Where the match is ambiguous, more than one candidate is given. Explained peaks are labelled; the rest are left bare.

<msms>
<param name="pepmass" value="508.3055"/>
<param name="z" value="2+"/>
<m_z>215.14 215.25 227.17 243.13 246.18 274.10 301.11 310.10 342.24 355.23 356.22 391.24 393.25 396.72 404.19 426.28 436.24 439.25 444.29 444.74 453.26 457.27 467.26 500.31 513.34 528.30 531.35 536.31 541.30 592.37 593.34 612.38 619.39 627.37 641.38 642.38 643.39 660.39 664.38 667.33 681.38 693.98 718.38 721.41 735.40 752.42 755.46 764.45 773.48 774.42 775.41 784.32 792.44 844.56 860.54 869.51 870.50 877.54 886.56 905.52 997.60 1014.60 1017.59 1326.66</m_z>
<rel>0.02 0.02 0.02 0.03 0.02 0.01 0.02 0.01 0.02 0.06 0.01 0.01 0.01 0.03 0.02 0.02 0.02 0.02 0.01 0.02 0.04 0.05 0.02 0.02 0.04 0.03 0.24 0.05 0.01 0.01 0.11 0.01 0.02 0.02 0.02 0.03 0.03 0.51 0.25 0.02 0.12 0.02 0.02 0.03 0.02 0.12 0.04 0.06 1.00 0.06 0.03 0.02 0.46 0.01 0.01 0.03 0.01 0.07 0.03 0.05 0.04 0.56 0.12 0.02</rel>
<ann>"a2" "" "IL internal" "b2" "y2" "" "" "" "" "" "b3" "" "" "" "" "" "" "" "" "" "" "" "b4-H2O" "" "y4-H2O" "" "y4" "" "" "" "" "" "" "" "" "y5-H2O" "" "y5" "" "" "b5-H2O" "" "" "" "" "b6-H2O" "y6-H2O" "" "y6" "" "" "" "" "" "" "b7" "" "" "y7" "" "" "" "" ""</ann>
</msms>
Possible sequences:
* EILEK(hib)AVK [fairly high, 90%]
Modified residues: hydroxyisobutyrylation on K5; Molecular formula: C46H82N10O15; Monoisotopic mass: 1014.5961 Da; Precursor error: +0.3 ppm; Bond coverage: 6 of 7; Species: Mus musculus; Precursor neutral mass: 1014.596 Da

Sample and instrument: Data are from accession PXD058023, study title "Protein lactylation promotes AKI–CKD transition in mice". Sample origin: Mus musculus. Sample conditions: material: kidney. Digestion of the proteins employed trypsin. Instrument of acquisition: timsTOF Pro. Fragment peaks have been charge-reduced to 1+ wherever their charge could be determined.